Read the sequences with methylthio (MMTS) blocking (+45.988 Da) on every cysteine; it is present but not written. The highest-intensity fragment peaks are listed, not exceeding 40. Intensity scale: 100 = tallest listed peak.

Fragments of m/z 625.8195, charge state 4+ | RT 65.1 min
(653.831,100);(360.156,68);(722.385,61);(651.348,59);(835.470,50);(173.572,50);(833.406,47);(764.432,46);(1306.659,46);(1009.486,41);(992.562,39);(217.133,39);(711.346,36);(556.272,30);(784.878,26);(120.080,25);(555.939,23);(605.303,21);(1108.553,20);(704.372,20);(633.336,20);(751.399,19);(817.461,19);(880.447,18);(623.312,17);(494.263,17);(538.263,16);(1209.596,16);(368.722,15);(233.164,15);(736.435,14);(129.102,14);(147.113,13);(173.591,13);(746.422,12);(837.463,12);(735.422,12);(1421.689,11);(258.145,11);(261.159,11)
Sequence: IGLHTELAPFDPTVEEKEAFEK
Conf.: secure
Modifications: none; Precursor mass error: -1.8 ppm; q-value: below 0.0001; Protein: Secretoglobin family 2B member 2 (Scgb2b2, Q6UGQ3); Taxon: Mus musculus; Measured neutral mass: 2499.249 Da; Stretches of unproven order: I1-E6, A19-E21
Peak assignments: F immonium = 120.08, y1-H2O = 129.10, y1 = 147.11, y2-H2O = 258.15, internal PFD = 360.16, y4 = 494.26, y14 3+ = 555.94, y14 3+ M+1 = 556.27, y10 2+ = 605.30, y5 = 623.31, b6-H2O = 633.34, b6 = 651.35, y11 2+ = 653.83, y12 2+ = 711.35, a7 = 736.44, b7-H2O = 746.42, y6 = 751.40, b7 = 764.43, y13 2+ = 784.88, b8-H2O = 817.46, y14 2+ = 833.41, b8 = 835.47, y7 = 880.45, y8 = 1009.49, y9 = 1108.55, y10 = 1209.60, y11 = 1306.66, y12 = 1421.69

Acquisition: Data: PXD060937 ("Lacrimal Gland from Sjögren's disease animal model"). Origin (species): Mus musculus. Enzyme: trypsin. The fragmentation method was HCD, and the measurements were made on Orbitrap Fusion ETD.